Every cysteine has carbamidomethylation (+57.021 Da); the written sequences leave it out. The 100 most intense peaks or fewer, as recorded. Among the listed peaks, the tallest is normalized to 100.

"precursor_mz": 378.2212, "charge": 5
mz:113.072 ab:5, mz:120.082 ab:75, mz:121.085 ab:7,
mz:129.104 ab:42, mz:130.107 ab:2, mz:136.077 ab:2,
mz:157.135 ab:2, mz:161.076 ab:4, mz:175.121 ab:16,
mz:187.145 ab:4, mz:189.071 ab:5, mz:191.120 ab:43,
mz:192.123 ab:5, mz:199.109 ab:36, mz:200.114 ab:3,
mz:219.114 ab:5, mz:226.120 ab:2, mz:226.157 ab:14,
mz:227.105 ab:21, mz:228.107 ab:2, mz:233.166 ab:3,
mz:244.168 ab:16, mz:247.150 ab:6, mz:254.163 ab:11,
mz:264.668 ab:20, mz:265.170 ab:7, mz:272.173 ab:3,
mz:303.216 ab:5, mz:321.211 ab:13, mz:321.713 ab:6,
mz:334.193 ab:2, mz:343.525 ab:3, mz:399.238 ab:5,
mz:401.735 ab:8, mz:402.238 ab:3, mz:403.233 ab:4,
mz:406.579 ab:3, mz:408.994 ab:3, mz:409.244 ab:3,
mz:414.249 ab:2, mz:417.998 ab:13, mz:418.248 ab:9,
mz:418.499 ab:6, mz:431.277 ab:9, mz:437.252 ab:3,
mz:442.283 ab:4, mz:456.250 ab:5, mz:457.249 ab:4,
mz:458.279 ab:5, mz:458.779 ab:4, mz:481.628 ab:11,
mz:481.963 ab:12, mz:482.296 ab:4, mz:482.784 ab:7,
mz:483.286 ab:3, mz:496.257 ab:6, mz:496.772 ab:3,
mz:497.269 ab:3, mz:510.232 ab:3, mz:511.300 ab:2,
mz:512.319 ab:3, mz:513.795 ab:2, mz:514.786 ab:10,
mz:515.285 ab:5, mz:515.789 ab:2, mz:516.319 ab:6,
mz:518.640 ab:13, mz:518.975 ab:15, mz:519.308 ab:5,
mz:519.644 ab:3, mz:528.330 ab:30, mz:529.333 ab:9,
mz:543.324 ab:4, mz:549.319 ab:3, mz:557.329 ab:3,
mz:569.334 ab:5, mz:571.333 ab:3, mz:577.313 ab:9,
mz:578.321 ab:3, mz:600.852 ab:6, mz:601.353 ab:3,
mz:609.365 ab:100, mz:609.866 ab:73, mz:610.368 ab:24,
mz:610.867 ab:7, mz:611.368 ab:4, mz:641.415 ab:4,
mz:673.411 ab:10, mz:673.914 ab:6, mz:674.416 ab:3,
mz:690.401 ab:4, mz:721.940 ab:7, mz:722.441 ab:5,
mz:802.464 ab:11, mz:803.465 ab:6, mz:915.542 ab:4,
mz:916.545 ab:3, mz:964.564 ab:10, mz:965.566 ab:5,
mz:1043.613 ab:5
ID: AFPEPKPRPPELPQKR (confidence 0.99)
Chemical formula: C87H139N25O22
Theoretical neutral mass: 1886.0527 Da
Precursor mass error: +9.0 ppm
Share of listed intensity explained: 68%
Cleavages seen: 10 of 15
Species: Homo sapiens
Observed mass: 1886.070 Da
Peaks accounted for: {"609.365": "y10++", "120.082": "imm(F)", "609.866": "y10++ 13C", "191.120": "a2+", "199.109": "int. PE-CO", "528.330": "y4+", "610.368": "y10++ 13C2", "227.105": "int. PE", "264.668": "y4++", "175.121": "y1+", "226.157": "int. PK", "321.211": "y5++", "481.963": "y12+++ 13C", "481.628": "y12+++", "254.163": "int. PR", "964.564": "y8+", "673.411": "y11++", "529.333": "y4+ 13C", "431.277": "y3+", "577.313": "int. PRPPE", "482.784": "y8++", "265.170": "y4++ 13C", "610.867": "y10++ 13C3", "721.940": "y12++", "121.085": "imm(F) 13C", "673.914": "y11++ 13C", "321.713": "y5++ 13C", "600.852": "y10-NH3++", "192.123": "a2+ 13C", "219.114": "b2+", "722.441": "y12++ 13C", "303.216": "y2+", "965.566": "y8+ 13C", "482.296": "y12+++ 13C2", "641.415": "y5+", "690.401": "int. PRPPEL", "200.114": "int. PE-CO 13C", "578.321": "int. PRPPE 13C", "483.286": "y8++ 13C", "601.353": "y10-NH3++ 13C", "674.416": "y11++ 13C2", "406.579": "y10+++", "226.120": "int. PQ", "414.249": "y3-NH3+", "511.300": "y4-NH3+", "228.107": "int. PE 13C"}

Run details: Biological source: Homo sapiens. The peptides come from proteins digested with trypsin. Peptide fragmentation: HCD.